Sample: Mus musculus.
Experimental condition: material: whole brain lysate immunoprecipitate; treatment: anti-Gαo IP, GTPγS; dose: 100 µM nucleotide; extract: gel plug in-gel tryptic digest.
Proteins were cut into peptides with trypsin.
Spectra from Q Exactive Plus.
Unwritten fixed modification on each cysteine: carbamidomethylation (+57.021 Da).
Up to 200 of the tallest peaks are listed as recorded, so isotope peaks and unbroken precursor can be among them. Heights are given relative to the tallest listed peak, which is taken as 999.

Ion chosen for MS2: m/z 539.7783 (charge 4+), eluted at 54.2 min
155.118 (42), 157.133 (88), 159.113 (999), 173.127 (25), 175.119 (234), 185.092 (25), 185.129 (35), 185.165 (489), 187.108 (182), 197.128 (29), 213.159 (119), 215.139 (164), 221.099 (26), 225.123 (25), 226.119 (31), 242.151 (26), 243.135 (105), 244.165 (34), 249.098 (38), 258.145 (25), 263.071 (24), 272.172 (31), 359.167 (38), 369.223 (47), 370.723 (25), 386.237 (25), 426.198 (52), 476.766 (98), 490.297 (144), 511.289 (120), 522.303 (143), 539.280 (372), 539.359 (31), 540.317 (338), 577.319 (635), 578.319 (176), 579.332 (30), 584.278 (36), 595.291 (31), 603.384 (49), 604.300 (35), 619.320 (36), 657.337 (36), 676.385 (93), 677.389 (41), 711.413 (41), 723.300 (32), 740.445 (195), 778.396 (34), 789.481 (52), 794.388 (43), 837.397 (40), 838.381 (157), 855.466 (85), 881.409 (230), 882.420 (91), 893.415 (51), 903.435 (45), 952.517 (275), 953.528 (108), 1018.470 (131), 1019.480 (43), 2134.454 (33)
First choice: SVDSRPQPAEHPDHLTITR, probability 90%
Mods: none; Monoisotopic mass: 2155.0770 Da; Precursor error: +3.3 ppm; Intensity explained: 35%; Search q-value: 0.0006; Source protein: Centrosomal protein of 170 kDa (Cep170, Q6A065); Taxon: Mus musculus
Fragment ions:
| m/z | ion |
|---|---|
| 175.119 | y1 |
| 490.297 | y4 |
| 603.384 | y5 |
| 740.445 | y6 |
| 370.723 | y6 2+ |
| 855.466 | y7 |
| 952.517 | y8 |
| 476.766 | y8 2+ |
| 657.337 | y17 3+ |
| 187.108 | b2 |
| 159.113 | a2 |
| 359.167 | internal DSR |
| 426.198 | internal QPAE |
| 953.528 | y8 13C |